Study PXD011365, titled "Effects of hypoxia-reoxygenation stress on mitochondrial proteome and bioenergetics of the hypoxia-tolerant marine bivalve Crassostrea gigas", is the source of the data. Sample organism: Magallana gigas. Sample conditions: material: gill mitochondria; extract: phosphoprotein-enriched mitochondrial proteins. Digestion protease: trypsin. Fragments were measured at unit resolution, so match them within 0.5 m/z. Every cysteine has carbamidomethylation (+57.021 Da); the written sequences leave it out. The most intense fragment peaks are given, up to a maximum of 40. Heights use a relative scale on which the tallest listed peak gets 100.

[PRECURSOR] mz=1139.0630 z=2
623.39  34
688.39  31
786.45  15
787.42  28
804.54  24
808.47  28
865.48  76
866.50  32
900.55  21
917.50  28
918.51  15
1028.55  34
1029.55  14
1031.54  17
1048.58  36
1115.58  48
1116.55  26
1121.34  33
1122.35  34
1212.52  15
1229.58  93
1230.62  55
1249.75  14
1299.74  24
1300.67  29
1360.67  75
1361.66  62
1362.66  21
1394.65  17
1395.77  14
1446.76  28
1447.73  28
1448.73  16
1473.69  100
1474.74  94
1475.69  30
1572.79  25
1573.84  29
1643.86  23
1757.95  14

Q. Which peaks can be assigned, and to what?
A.
m/z 623.39: y5
m/z 808.47: y7 +GQ
m/z 865.48: y8 +G
m/z 1028.55: y9 +Y
m/z 1115.58: y10 +S
m/z 1229.58: y11 +N
m/z 1360.67: y12 +M
m/z 1473.69: y13 +L
m/z 1572.79: y14 +V
m/z 1643.86: y15 +A
m/z 1757.95: y16 +N
m/z 804.54: b8
m/z 917.50: b9 +L
m/z 1048.58: b10 +M
m/z 1249.75: b12 +NS
m/z 1212.52: y11-NH3
m/z 688.39: b7-NH3
m/z 786.45: b8-H2O
m/z 787.42: b8-NH3
m/z 900.55: b9-NH3
m/z 1031.54: b10-NH3
m/z 1394.65: b13-H2O
m/z 866.50: y8 isotope
m/z 918.51: b9 isotope
m/z 1029.55: y9 isotope
m/z 1116.55: y10 isotope
m/z 1230.62: y11 isotope
m/z 1361.66: y12 isotope
m/z 1395.77: b13-H2O isotope
m/z 1474.74: y13 isotope
m/z 1573.84: y14 isotope

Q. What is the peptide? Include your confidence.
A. SGVLYNAVLMNSYGGQTFDLK [99%]